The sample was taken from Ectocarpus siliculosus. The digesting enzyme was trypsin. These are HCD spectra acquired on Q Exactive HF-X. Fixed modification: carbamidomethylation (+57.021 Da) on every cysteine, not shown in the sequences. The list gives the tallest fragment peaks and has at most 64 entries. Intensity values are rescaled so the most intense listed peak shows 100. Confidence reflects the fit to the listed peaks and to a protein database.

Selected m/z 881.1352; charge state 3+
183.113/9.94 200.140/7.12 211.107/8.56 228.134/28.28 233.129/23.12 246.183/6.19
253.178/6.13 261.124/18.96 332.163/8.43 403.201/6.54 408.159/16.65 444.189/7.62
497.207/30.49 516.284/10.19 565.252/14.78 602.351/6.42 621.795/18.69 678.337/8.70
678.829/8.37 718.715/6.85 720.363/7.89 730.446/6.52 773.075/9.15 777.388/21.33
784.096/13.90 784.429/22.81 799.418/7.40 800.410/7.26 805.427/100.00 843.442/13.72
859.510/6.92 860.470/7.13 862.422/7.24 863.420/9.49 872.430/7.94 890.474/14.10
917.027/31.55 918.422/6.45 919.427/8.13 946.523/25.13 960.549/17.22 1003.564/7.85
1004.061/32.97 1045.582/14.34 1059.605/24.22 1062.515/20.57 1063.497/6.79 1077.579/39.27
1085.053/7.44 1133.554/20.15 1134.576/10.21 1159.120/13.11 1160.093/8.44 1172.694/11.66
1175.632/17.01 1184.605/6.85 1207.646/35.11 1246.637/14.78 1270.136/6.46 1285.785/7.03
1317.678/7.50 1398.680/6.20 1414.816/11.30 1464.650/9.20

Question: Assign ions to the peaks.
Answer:
y2 246.183
y5 602.351
y6 730.446
y8 946.523
y9 1059.605
y10 1172.694
y11 1285.785
y12 1414.816
y16(2+) 917.027
y17(2+) 960.549
y18(2+) 1004.061
y19(2+) 1077.579
y20(2+) 1159.120
y20(3+) 773.075
y21(2+) 1207.646
y21(3+) 805.427
y22(3+) 843.442
b2 228.134
b19(2+) 1085.053
b20(2+) 1134.576
y19-64(2+) 1045.582
y21-64(2+) 1175.632
b2-17 211.107
a2 200.140
PYM[+15.9949] internal 408.159

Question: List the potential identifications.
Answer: INPYM[+15.9949]SSPAHIELILSEKEVQVK
Assignment confidence: near certain, 99%